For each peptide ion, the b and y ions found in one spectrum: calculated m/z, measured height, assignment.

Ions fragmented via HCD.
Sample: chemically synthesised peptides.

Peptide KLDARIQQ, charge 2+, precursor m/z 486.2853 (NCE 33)
147.076 / 18 <y1>
242.186 / 7 <b2>
275.135 / 4 <y2>
292.679 / 1 <b5++>
349.221 / 1 <b6++>
357.213 / 6 <b3>
388.219 / 1 <y3>
413.251 / 9 <b7++>
428.250 / 1 <b4>
544.320 / 3 <y4>
584.352 / 2 <b5>
615.357 / 45 <y5>
730.384 / 100 <y6>
825.494 / 9 <b7>
843.468 / 69 <y7>

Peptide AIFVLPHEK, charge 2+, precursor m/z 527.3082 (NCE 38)
147.113 / 27 <y1>
185.128 / 36 <b2>
276.155 / 11 <y2>
332.197 / 16 <b3>
413.214 / 47 <y3>
510.267 / 100 <y4>
623.351 / 30 <y5>
722.420 / 14 <y6>
869.488 / 18 <y7>

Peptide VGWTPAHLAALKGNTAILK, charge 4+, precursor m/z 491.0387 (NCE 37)
147.113 / 82 <y1>
157.097 / 40 <b2>
187.144 / 11 <y3++>
260.197 / 66 <y2>
373.281 / 15 <y3>
422.766 / 10 <y8++>
444.318 / 11 <y4>
450.614 / 16 <y13+++>
474.293 / 11 <y14+++>
506.644 / 19 <y15+++>
540.326 / 16 <y16+++>
550.345 / 21 <y11++>
606.887 / 26 <y12++>
675.417 / 57 <y13++>
710.935 / 28 <y14++>
716.430 / 100 <y7>
759.462 / 57 <y15++>
844.525 / 57 <y8>
957.609 / 23 <y9>
1028.646 / 29 <y10>
1099.683 / 66 <y11>
1212.767 / 30 <y12>

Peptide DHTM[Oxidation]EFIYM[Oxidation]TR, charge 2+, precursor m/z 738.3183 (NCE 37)
175.119 / 11 <y1>
253.093 / 100 <b2>
276.167 / 4 <y2>
354.141 / 12 <b3>
423.202 / 3 <y3>
501.176 / 2 <b4>
586.265 / 5 <y4>
630.219 / 3 <b5>
699.349 / 2 <y5>
777.287 / 3 <b6>
846.418 / 4 <y6>
890.371 / 2 <b7>
975.460 / 6 <y7>
1122.496 / 2 <y8>
1223.543 / 2 <y9>

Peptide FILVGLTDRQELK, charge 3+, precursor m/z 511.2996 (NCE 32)
147.113 / 18 <y1>
260.197 / 16 <y2>
261.160 / 29 <b2>
374.244 / 4 <b3>
445.241 / 2 <y7++>
501.783 / 5 <y8++>
530.293 / 36 <y9++>
579.828 / 44 <y10++>
636.370 / 100 <y11++>
673.399 / 5 <y5>
692.912 / 13 <y12++>
788.426 / 3 <y6>
889.474 / 10 <y7>
1002.558 / 3 <y8>
1059.579 / 21 <y9>
1158.648 / 3 <y10>

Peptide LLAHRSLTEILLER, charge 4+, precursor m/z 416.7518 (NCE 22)
175.119 / 3 <y1>
209.126 / 3 <y3++>
227.175 / 2 <b2>
265.668 / 4 <y4++>
298.213 / 1 <b3>
304.162 / 11 <y2>
322.211 / 1 <y5++>
341.198 / 1 <b9+++>
396.248 / 1 <b7++>
417.246 / 100 <y3>
446.772 / 2 <b8++>
456.265 / 1 <y11+++>
479.944 / 1 <y12+++>
497.296 / 2 <b13+++>
511.293 / 56 <b9++>
517.639 / 1 <y13+++>
530.330 / 14 <y4>
567.835 / 36 <b10++>
615.364 / 1 <y10++>
624.377 / 4 <b11++>
643.414 / 1 <y5>
791.489 / 1 <b7>
1021.579 / 5 <b9>
1134.663 / 1 <b10>